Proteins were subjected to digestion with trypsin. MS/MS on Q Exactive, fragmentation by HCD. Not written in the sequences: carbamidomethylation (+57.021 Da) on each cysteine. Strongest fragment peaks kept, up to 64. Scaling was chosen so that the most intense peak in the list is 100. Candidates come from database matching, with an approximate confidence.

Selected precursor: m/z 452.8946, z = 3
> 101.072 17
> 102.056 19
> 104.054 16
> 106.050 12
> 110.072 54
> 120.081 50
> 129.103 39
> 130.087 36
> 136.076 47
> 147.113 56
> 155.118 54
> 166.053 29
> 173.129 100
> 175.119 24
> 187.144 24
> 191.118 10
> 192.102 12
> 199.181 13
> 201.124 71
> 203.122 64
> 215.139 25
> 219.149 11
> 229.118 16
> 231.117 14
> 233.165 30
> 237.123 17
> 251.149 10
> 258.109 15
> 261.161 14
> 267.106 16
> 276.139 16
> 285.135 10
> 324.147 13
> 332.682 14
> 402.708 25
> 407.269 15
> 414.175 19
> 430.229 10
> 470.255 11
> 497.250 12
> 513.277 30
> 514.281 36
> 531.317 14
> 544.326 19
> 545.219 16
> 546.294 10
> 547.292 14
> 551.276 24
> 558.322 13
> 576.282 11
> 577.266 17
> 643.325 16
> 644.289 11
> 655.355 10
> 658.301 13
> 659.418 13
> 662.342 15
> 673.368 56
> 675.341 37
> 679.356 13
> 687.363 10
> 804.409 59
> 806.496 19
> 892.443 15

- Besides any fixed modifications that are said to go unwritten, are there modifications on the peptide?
  None.

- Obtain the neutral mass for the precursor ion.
  1355.662 Da, obtained as 3 × (m/z − 1.00728).

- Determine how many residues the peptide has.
  Residues: 11.

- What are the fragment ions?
  y1 +K = 147.113 | y3 +HW = 470.255 | y7 = 892.443 | y8++ +T = 497.250 | b2 +TV = 201.124 | y1-H2O = 129.103 | y1-NH3 = 130.087 | a2 = 173.129 | immonium H = 110.072 | immonium Y = 136.076

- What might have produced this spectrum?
  TVYTGIDHHWK, probability 0.99
Apparently also in the isolation window: VMEHFIK/2 at m/z 452.24, with b2 = 231.117 | y3 = 407.269 | y4 = 544.326 | b5 = 644.289 | y5 = 673.368 | y6 = 804.409